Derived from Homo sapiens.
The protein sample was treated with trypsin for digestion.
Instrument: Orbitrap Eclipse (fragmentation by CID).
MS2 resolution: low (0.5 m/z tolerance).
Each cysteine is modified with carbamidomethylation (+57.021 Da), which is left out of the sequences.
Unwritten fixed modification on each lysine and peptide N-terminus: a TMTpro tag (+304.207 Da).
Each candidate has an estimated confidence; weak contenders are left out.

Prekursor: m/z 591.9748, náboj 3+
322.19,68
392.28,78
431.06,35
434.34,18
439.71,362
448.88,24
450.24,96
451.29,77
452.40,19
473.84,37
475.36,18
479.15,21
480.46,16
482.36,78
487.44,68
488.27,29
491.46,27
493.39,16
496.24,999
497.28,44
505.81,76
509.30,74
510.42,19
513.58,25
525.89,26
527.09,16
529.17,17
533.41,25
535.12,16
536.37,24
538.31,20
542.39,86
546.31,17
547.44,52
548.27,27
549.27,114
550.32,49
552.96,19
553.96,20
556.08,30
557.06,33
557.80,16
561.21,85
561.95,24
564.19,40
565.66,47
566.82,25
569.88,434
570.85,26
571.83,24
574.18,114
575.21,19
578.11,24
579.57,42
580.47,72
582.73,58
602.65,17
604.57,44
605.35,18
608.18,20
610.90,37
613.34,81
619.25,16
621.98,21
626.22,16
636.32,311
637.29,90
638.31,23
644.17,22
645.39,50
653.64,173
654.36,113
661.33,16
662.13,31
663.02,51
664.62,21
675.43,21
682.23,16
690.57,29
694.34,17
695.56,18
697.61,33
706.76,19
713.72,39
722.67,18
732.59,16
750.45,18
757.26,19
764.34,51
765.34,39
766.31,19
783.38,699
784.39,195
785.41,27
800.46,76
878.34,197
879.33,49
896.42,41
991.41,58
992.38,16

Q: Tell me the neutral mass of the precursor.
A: Subtract 1.00728 from the m/z and multiply the result by 3: 1772.903 Da.

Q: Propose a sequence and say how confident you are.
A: EDTNNLFSVQFR (99%)

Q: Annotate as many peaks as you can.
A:
322.19	y2+
439.71	b5++ or y7-H2O++
450.24	y3+
496.24	b6++
549.27	y4+ or b2+
561.21	b7-H2O++ or b7-NH3++
569.88	b7++
613.34	y10++ or b8++
636.32	y5+
637.29	y5+ M+1
764.34	b4+
783.38	y6+
784.39	y6+ M+1
878.34	b5+
879.33	b5+ M+1
896.42	y7+
991.41	b6+
992.38	b6+ M+1